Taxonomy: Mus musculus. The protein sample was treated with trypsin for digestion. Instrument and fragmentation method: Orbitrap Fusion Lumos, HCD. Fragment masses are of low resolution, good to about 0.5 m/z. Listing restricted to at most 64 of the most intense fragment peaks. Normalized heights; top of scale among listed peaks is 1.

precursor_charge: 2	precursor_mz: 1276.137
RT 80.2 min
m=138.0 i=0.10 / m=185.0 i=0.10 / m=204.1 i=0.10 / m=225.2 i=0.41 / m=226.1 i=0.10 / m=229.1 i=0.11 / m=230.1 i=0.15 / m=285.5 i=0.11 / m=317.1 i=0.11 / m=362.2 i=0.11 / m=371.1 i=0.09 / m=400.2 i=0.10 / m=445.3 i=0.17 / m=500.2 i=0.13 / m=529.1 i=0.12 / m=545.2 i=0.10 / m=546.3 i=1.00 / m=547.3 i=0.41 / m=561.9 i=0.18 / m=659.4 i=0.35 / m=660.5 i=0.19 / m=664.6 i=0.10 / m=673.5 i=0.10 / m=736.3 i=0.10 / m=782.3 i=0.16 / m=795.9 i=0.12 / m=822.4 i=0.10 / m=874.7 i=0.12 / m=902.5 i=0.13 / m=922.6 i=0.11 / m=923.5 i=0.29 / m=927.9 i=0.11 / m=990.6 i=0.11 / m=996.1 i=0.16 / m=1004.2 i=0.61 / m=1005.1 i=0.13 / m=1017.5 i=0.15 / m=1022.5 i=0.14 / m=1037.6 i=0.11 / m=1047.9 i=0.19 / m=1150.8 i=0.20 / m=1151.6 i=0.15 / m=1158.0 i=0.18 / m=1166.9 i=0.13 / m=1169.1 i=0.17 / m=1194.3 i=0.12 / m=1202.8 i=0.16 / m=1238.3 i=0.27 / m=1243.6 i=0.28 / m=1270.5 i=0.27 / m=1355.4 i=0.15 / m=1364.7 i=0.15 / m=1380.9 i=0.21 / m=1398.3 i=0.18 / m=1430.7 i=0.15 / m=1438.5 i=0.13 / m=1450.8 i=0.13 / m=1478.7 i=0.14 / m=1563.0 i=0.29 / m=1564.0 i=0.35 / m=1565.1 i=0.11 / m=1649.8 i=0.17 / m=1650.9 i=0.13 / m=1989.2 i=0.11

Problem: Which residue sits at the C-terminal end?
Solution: Lysine [K].

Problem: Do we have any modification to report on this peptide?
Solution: None to report.

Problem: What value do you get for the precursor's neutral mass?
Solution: First m/z − 1.00728, then × 2: 2550.259 Da.

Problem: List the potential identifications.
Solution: DLTQSPEMSPTTIQVTYLPSSQK, confident

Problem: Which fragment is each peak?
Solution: 229.1 = b2, 362.2 = y3, 545.2 = b5, 546.3 = y5, 547.3 = y5 isotope, 659.4 = y6, 660.5 = y6 isotope, 822.4 = y7, 902.5 = b8, 923.5 = y8, 1004.2 = y18²⁺, 1022.5 = y9, 1150.8 = y10, 1151.6 = y10 isotope, 1270.5 = b12-H2O, 1364.7 = y12, 1563.0 = y14, 1564.0 = y14 isotope, 1649.8 = y15, 1650.9 = y15 isotope

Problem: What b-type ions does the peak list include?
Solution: b2, b5 and b8.

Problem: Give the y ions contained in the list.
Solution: y3, y5, y6, y7, y8, y9, y10, y12, y14, y15 and y18.